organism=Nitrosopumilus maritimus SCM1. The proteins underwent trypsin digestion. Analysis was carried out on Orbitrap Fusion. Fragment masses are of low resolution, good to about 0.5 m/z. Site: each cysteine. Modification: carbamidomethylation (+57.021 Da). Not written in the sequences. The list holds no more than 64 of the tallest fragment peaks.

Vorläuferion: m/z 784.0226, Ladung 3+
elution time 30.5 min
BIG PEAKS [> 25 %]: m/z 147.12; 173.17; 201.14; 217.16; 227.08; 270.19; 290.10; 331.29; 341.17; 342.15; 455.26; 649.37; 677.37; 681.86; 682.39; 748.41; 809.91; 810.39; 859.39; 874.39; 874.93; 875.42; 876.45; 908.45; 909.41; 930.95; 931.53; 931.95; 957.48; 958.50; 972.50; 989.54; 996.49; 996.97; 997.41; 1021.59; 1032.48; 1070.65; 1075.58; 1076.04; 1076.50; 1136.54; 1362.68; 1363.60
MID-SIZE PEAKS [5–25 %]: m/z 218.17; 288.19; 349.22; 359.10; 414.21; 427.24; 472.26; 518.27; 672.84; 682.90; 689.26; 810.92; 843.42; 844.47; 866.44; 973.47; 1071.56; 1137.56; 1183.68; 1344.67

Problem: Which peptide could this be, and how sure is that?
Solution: SLSAMLECDCIINGHTAGASDK (0.99)

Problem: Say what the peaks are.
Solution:
147.12: y1
349.22: y3
649.37: y7
843.42: y9
957.48: y10
1070.65: y11
1183.68: y12
809.91: y15^2
874.39: y16^2
930.95: y17^2
996.49: y18^2
1075.58: y20^2
201.14: b2
288.19: b3
359.10: b4
270.19: b3-H2O
341.17: b4-H2O
472.26: b5-H2O
173.17: a2
331.29: y3-H2O or a4
958.50: y10 13C
1071.56: y11 13C

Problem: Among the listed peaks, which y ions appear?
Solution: y1, y3, y7, y9, y10, y11, y12, y15, y16, y17, y18 and y20.